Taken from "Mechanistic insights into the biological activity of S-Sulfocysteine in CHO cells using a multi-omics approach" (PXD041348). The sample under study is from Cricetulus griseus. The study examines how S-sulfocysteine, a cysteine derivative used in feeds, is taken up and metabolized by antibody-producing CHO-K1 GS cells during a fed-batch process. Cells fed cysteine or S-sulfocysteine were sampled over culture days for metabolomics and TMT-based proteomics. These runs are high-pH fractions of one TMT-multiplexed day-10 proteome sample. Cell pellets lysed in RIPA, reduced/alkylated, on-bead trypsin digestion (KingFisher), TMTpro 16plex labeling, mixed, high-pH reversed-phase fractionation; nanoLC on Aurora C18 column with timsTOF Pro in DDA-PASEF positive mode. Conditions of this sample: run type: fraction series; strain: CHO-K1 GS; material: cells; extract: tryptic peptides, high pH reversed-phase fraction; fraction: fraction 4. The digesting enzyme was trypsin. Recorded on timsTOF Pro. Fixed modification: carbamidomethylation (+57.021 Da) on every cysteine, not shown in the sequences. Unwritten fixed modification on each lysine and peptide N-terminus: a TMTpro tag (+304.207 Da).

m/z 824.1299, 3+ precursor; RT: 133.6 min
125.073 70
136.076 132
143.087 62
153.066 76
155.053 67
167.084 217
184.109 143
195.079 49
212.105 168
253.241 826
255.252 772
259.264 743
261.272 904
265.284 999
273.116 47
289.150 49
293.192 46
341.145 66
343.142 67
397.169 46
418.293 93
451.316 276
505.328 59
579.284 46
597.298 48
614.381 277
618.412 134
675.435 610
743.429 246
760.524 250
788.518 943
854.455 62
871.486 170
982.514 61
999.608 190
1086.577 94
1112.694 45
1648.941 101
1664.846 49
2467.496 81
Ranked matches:
#1 ISLGIPNLGNTSQQEYK [firm, 99%]
Share of listed intensity explained: 40%
Fragment ions: 136.076 = immonium Y; 273.116 = internal-GNT; 418.293 = b1; 451.316 = y1; 505.328 = b2; 597.298 = internal-PNLGNT; 614.381 = y2; 618.412 = b3; 675.435 = b4; 743.429 = y3; 760.524 = a5; 788.518 = b5; 854.455 = y4-NH3; 871.486 = y4; 982.514 = y5-NH3; 999.608 = b7; 1086.577 = y6; 1112.694 = b8; 1664.846 = y12-H2O